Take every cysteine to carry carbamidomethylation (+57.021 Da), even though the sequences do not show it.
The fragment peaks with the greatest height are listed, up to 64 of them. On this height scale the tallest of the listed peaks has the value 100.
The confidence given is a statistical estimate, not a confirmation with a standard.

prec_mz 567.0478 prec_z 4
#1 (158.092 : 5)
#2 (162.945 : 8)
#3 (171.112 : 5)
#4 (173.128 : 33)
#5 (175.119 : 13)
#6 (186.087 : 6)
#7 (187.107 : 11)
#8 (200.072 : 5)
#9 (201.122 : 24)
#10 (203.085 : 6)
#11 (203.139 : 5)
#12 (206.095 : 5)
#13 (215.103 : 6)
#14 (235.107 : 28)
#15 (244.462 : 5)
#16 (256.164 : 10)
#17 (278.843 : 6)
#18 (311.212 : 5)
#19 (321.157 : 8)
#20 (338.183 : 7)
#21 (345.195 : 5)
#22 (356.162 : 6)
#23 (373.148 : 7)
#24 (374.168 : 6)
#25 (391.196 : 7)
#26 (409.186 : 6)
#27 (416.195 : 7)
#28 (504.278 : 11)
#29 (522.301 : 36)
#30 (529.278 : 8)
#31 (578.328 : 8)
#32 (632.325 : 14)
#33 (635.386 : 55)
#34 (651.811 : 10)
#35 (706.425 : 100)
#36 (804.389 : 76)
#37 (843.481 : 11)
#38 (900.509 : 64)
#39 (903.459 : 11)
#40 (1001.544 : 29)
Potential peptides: {"KFDLGQDVVDFTGHALALYR": "99%"}
Monoisotopic mass: 2264.1590 Da
Matched intensity: 72%
Backbone bonds with an ion: 13 of 19
Order taken from the database: K1-D3, G5-D7, D10-F11, A17-L18
Marked peaks:
y1-NH3+: 158.092
int. LG: 171.112
y1+: 175.119
int. GQ: 186.087
int. DV-CO: 187.107
int. DV: 215.103
int. ALA: 256.164
y2-NH3+: 321.157
y2+: 338.183
b3-NH3+: 374.168
b3+: 391.196
b4+: 504.278
y4+: 522.301
y11++: 632.325
y5+: 635.386
y6+: 706.425
b7+: 804.389
y7+: 843.481
y8+: 900.509
b8+: 903.459
y9+: 1001.544

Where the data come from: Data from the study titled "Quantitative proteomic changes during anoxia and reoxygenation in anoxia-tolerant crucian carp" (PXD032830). Sample conditions: organism: Carassius carassius. The protease here was trypsin. Spectrometer: Q Exactive.